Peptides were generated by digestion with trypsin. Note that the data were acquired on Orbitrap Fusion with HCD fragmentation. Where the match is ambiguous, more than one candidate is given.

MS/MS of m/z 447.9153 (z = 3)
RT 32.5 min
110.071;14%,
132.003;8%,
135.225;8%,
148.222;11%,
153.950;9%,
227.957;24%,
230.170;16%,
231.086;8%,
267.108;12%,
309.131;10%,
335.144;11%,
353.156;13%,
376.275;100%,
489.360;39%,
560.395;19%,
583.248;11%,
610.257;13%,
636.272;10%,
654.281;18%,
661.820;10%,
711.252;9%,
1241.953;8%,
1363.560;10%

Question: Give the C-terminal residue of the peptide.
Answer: Lysine [K].

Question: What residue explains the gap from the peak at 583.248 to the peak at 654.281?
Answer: The distance between the peaks is 71.033, which fits the residue mass of alanine (A), 71.037.

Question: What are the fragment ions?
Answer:
imm(H)	110.071
cleaved tag	230.170
int. HE	267.108
b3-H2O	335.144
b3	353.156
y1	376.275
y2	489.360
y3	560.395
b5	583.248
b6-H2O	636.272
b6	654.281

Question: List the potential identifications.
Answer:
* NTHETAQAIK[TMT6plex] | 0.99

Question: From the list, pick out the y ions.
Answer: y1, y2 and y3.